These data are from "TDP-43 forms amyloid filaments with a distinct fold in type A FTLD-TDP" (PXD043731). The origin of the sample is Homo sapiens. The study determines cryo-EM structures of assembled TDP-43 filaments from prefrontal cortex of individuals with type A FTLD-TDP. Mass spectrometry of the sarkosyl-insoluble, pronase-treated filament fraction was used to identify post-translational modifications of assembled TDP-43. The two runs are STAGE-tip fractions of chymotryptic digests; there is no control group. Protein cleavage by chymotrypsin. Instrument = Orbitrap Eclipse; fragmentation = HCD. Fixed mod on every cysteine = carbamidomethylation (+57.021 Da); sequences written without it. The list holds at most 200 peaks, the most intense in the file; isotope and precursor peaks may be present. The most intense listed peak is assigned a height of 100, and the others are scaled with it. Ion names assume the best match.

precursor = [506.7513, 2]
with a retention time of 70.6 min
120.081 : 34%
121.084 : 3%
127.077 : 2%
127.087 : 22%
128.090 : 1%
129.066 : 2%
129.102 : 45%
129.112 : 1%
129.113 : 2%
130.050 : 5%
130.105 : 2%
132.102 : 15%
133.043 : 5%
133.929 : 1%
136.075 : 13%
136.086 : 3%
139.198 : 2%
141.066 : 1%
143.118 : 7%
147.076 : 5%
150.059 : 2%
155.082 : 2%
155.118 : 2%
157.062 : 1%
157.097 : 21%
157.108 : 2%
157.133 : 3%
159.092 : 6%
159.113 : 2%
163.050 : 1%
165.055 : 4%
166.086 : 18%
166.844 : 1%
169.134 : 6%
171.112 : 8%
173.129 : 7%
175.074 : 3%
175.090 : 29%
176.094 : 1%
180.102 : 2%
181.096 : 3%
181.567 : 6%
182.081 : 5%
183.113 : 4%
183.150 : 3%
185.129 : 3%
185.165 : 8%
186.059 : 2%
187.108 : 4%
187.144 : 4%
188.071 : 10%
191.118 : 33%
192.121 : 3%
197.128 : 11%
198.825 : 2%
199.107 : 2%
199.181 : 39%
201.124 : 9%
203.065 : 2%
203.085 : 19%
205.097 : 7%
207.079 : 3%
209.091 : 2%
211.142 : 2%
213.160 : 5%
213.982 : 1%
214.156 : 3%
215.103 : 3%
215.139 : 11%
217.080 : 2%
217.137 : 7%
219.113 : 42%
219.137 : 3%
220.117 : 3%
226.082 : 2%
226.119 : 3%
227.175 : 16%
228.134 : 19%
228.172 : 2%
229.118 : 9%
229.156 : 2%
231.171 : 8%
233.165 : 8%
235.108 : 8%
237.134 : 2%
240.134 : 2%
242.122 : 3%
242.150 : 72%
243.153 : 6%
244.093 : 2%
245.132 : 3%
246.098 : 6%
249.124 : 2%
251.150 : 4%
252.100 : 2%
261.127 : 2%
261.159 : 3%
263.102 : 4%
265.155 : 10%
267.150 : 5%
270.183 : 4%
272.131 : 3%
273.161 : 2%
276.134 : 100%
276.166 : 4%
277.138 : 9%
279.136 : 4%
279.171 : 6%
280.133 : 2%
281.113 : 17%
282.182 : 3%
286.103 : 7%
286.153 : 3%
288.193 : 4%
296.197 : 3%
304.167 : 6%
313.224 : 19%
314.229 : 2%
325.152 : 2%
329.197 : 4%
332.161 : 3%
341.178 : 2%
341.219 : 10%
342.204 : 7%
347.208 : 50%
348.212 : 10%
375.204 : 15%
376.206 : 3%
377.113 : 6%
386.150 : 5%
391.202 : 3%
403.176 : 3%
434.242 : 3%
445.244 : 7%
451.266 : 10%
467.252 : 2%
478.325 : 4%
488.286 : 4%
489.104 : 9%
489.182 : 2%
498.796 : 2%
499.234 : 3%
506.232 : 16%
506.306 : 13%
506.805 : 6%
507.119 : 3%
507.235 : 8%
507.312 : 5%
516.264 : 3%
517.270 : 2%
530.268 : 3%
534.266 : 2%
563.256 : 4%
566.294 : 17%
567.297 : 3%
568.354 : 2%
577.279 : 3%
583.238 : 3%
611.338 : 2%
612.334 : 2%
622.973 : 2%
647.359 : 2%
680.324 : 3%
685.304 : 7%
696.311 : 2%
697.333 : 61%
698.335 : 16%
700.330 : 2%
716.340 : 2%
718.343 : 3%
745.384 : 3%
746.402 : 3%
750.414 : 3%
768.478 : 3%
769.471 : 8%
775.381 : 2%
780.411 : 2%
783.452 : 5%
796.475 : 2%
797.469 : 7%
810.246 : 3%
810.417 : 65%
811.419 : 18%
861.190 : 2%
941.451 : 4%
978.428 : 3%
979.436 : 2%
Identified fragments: 129.113: immonium R | 136.075: immonium Y | 175.090: a(2) | 176.094: a(2) M+1 | 182.081: y(1) | 203.085: b(2) | 434.242: y(3)-NH3 | 451.266: y(3) | 566.294: y(4) | 567.297: y(4) M+1 | 697.333: y(5) | 698.335: y(5) M+1 | 700.330: b(6)-H2O | 718.343: b(6) | 810.417: y(6) | 811.419: y(6) M+1 | 941.451: y(7)
Leading candidate: AMIMDRLY
How sure: secure
Calculated monoisotopic mass: 1011.4882 Da
Measured neutral mass: 1011.488 Da
Residues the ladder does not order: none